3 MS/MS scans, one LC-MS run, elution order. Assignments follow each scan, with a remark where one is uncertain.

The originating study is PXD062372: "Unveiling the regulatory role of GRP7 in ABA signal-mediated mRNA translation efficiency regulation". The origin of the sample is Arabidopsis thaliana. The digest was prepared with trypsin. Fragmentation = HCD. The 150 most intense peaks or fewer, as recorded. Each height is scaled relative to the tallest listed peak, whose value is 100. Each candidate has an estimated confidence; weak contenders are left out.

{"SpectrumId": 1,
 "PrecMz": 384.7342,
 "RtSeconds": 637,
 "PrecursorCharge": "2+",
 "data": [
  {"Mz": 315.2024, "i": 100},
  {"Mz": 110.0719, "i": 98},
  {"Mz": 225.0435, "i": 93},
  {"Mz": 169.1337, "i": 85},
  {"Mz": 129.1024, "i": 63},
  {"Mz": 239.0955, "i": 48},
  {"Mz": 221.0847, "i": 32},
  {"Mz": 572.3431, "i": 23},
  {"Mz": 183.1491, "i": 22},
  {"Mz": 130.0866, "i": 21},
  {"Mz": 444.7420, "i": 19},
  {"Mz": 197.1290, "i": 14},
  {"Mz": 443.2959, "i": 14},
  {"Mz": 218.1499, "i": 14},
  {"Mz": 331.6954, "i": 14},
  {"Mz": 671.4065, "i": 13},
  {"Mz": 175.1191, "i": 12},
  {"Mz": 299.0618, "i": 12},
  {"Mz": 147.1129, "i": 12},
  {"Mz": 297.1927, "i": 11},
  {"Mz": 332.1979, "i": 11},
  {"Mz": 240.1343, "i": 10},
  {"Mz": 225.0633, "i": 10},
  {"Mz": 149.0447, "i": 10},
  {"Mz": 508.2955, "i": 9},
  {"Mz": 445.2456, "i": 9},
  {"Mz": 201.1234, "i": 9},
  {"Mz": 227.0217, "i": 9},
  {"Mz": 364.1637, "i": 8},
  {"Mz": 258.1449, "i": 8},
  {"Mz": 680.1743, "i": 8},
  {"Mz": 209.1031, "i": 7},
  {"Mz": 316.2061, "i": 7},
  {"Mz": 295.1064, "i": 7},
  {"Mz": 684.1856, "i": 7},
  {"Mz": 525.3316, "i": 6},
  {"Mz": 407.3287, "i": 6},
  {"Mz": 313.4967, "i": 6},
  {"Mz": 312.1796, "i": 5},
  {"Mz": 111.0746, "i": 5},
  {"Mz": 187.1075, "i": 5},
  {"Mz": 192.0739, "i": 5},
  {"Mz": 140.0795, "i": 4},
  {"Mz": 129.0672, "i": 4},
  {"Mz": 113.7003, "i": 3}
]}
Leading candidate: PVEKPAK
Posterior probability: 0.99
Next best: nothing close
Interpreted peaks: 129.1024: y1-H2O, 130.0866: y1-NH3, 147.1129: y1, 169.1337: a2, 197.1290: b2, 201.1234: y2-NH3, 218.1499: y2, 297.1927: y3-H2O, 315.2024: y3, 316.2061: y3 13C, 443.2959: y4, 572.3431: y5, 671.4065: y6

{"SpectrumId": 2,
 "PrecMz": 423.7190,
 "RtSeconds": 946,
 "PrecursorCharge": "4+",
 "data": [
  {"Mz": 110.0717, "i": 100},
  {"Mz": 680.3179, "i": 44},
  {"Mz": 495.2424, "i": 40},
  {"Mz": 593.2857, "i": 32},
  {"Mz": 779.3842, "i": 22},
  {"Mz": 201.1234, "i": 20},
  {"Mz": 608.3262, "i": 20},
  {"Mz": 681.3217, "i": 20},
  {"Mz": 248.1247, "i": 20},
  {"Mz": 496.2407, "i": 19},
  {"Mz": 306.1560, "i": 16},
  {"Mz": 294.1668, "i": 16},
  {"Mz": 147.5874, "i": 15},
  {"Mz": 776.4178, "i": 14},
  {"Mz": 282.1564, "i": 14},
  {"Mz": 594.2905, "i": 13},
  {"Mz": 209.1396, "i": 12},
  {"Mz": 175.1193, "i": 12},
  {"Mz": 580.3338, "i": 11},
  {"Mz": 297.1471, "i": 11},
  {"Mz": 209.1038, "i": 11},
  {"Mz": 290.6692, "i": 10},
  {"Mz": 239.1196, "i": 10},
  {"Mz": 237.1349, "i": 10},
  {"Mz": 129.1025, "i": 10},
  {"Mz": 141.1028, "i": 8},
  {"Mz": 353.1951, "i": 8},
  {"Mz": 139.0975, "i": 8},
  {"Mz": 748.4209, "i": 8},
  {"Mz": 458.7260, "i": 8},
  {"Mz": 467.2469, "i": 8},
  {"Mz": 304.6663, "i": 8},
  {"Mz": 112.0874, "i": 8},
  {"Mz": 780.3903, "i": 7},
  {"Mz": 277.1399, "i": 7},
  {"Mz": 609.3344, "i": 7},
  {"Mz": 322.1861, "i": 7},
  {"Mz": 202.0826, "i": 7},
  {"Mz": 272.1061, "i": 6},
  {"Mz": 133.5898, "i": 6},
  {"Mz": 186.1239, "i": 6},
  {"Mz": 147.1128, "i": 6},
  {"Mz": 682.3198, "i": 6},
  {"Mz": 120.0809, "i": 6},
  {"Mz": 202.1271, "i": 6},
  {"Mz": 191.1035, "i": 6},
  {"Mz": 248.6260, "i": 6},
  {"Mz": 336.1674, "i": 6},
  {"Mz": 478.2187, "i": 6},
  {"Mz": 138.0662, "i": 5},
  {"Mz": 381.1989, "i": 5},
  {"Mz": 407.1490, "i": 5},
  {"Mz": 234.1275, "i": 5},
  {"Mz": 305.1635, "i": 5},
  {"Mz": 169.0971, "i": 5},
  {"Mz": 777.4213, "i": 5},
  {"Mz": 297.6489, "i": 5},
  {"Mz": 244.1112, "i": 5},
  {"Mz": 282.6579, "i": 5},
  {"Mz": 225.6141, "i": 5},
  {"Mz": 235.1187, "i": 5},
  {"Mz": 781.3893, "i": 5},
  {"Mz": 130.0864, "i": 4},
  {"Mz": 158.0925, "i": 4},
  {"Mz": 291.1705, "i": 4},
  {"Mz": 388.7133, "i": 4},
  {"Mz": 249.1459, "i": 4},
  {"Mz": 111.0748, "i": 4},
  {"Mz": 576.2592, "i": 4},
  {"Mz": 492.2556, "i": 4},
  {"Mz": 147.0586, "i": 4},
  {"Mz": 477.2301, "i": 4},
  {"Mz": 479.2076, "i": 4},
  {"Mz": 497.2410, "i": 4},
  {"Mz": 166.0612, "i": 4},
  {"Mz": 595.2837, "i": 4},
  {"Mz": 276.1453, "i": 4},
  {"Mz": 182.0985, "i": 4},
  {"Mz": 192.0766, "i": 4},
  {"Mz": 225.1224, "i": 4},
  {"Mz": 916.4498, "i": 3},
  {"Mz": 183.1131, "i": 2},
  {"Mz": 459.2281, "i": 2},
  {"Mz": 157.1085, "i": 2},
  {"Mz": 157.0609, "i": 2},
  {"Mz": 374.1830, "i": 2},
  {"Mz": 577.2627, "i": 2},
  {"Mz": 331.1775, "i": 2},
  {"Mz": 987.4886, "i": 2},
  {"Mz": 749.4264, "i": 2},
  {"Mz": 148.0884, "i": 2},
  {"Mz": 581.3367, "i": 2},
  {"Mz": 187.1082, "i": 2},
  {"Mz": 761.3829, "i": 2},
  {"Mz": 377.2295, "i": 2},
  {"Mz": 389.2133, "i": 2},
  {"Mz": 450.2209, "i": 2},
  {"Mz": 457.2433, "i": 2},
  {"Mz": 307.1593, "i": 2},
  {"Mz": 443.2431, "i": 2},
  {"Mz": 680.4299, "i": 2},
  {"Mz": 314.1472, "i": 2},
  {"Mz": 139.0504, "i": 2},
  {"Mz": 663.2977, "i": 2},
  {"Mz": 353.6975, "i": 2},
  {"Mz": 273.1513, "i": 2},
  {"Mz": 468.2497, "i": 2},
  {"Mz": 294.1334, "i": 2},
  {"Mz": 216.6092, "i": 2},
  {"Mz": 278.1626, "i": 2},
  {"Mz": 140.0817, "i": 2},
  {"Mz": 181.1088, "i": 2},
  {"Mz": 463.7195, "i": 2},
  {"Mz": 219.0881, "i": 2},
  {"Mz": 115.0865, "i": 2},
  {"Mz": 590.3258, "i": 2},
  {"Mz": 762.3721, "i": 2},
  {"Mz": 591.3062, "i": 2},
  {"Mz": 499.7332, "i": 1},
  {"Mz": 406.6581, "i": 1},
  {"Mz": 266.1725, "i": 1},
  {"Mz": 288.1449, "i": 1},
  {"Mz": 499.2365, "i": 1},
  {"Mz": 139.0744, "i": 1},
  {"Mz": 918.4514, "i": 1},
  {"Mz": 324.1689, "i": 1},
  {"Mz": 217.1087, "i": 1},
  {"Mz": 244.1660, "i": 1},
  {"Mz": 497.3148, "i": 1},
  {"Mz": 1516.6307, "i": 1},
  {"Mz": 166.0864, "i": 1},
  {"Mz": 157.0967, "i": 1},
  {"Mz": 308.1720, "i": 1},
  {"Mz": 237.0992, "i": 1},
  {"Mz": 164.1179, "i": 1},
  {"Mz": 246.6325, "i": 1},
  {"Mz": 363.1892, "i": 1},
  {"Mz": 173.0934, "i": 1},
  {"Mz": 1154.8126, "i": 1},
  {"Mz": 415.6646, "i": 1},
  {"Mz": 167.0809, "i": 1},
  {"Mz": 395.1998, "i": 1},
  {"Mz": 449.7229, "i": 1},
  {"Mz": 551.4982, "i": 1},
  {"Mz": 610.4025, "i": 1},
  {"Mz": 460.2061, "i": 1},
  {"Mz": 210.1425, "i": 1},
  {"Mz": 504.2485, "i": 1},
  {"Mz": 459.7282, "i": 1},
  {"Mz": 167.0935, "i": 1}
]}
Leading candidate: RHSNIPAHVSPC[+71.0371]FR
Posterior probability: 0.75
Next best: nothing close
Interpreted peaks: 110.0717: imm. H, 111.0748: imm. H 13C, 112.0874: imm. R-NH3, 120.0809: imm. F, 139.0744: b2-NH3 2+, 141.1028: int. PA-CO, 147.5874: b2 2+, 148.0884: b2 2+ 13C, 157.1085: y1-H2O, 158.0925: y1-NH3, 169.0971: int. PA, 175.1193: y1, 181.1088: int. AH-CO, 182.0985: b3-H2O 2+, 187.1082: int. VS, 191.1035: b3 2+, 202.0826: int. SN, 209.1038: int. AH, 209.1396: int. HV-CO, 210.1425: int. HV-CO 13C, 237.1349: int. HV, 239.1196: b4-H2O 2+, 244.1112: int. PC[+71.0371]-CO, 248.1247: b4 2+, 248.6260: b4 2+ 13C, 266.1725: a2, 272.1061: int. PC[+71.0371], 277.1399: b2-NH3, 294.1668: b2, 297.1471: y4 2+, 297.6489: y4 2+ 13C, 304.6663: b5 2+, 305.1635: b8 3+, 306.1560: y7 3+, 308.1720: int. AHV, 322.1861: y2, 324.1689: int. HVS, 353.1951: b6 2+, 353.6975: b6 2+ 13C, 363.1892: b3-H2O, 381.1989: b3, 388.7133: b7 2+, 389.2133: b7 2+ 13C, 449.7229: y7-H2O 2+, 457.2433: b8 2+, 458.7260: y7 2+, 459.2281: y7 2+ 13C, 459.7282: y7 2+ 13C2, 467.2469: a4, 468.2497: a4 13C, 477.2301: b4-H2O, 478.2187: b4-NH3, 479.2076: y3-NH3, 492.2556: int. PAHVS, 495.2424: b4, 576.2592: y4-NH3, 577.2627: y4-NH3 13C, 580.3338: a5, 581.3367: a5 13C, 591.3062: b5-NH3, 593.2857: y4, 594.2905: y4 13C, 608.3262: b5, 609.3344: b5 13C, 663.2977: y5-NH3, 680.3179: y5, 681.3217: y5 13C, 682.3198: y5 13C2, 748.4209: a7, 749.4264: a7 13C, 761.3829: y6-H2O, 776.4178: b7, 777.4213: b7 13C, 779.3842: y6, 780.3903: y6 13C, 781.3893: y6 13C2, 916.4498: y7, 987.4886: y8

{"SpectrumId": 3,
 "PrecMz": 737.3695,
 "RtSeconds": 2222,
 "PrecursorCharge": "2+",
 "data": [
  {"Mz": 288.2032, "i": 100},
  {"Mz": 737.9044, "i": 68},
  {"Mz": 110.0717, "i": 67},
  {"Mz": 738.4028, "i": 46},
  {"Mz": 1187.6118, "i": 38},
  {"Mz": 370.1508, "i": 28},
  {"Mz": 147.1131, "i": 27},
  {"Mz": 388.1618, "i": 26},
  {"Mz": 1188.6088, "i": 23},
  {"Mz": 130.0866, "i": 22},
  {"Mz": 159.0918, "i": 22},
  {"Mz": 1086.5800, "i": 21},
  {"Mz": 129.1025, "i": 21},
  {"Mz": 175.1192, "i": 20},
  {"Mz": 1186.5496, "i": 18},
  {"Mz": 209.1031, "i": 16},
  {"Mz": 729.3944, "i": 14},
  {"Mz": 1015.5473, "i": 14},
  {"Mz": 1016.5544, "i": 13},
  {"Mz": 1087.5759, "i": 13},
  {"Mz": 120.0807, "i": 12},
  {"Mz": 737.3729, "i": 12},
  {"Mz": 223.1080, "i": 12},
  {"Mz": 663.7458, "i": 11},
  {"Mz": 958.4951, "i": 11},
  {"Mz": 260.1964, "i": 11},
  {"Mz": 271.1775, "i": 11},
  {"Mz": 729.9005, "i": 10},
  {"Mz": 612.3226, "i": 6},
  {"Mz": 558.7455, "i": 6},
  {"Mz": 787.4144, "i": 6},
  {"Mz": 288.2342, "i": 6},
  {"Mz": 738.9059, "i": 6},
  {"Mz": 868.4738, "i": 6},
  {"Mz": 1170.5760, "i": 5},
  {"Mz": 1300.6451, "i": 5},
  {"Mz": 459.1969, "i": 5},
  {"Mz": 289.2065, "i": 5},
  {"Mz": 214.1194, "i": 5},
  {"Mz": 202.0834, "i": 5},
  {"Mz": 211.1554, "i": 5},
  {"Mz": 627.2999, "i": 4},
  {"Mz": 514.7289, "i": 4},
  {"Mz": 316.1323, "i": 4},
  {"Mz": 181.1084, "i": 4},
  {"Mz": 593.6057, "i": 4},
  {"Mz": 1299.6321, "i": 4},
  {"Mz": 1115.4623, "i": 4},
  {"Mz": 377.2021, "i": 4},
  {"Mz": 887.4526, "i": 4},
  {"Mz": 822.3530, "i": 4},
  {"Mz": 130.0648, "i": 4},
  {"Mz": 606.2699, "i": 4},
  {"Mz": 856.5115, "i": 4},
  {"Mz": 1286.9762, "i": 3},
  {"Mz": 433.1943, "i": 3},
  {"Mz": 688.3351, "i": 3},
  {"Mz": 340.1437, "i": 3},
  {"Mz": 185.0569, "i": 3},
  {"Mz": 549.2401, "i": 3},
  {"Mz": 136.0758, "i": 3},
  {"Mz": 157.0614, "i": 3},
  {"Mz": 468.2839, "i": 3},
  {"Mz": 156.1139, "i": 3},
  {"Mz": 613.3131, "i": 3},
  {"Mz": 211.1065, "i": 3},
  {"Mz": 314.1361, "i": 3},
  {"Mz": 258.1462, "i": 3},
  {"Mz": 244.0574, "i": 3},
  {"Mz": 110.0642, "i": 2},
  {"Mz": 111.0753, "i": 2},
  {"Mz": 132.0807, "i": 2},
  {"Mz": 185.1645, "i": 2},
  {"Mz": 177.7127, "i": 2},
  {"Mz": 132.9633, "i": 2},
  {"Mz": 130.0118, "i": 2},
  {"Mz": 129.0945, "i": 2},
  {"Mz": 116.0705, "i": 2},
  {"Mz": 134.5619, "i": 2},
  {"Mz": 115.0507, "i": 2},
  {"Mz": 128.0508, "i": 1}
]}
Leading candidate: SYHAFLASESVIK + a sodium ion in place of a proton (+21.982 Da) (site open)
Posterior probability: 0.90
Next best: nothing close
Interpreted peaks: 110.0717: imm. H, 111.0753: imm. H 13C, 120.0807: imm. F, 129.1025: y1-H2O, 130.0866: y1-NH3, 136.0758: imm. Y, 147.1131: y1, 223.1080: a2, 260.1964: y2, 370.1508: b3-H2O, 388.1618: b3, 459.1969: b4, 514.7289: b9 2+, 549.2401: b10-H2O 2+, 606.2699: b5, 612.3226: y11 2+, 737.3729: prec 2+, 868.4738: y8, 1015.5473: y9, 1016.5544: y9 13C, 1086.5800: y10, 1087.5759: y10 13C, 1115.4623: b10